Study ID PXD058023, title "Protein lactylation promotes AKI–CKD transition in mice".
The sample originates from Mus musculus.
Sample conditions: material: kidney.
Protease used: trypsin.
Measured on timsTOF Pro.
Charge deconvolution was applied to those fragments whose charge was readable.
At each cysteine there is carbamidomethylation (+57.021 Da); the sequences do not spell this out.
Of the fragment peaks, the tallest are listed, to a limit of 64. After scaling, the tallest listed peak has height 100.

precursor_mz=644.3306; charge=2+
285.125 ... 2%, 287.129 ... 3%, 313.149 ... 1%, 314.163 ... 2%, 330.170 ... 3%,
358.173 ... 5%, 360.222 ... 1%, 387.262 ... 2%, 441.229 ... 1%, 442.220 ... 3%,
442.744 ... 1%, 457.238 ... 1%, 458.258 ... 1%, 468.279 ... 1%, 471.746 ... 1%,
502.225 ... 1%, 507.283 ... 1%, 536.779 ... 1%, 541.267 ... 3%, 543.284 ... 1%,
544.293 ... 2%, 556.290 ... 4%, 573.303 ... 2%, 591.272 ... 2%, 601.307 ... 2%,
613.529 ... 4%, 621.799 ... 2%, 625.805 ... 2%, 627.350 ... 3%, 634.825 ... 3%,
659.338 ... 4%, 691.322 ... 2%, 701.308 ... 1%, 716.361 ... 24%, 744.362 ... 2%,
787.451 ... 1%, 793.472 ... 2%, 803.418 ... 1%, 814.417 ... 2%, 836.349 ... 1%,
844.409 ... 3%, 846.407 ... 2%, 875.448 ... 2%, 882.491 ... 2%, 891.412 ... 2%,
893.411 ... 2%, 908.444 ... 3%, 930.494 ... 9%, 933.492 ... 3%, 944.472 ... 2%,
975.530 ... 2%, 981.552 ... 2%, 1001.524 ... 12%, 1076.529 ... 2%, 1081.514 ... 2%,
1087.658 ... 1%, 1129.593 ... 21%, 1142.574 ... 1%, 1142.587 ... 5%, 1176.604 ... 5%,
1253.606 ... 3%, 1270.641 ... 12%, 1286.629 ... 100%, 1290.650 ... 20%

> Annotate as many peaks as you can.
457.238 is y3, 659.338 is y5, 330.170 is y5²⁺, 716.361 is y6, 930.494 is y7, 1001.524 is y8, 1129.593 is y9, 358.173 is b4, 541.267 is y4-NH3, 556.290 is y9-H2O²⁺

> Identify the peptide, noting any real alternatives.
* SAQAK(+86.04)GTTFYK (confidence 90%)

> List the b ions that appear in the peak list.
b4.

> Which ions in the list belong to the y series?
y3, y5, y6, y7, y8 and y9.

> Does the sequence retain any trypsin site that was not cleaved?
None.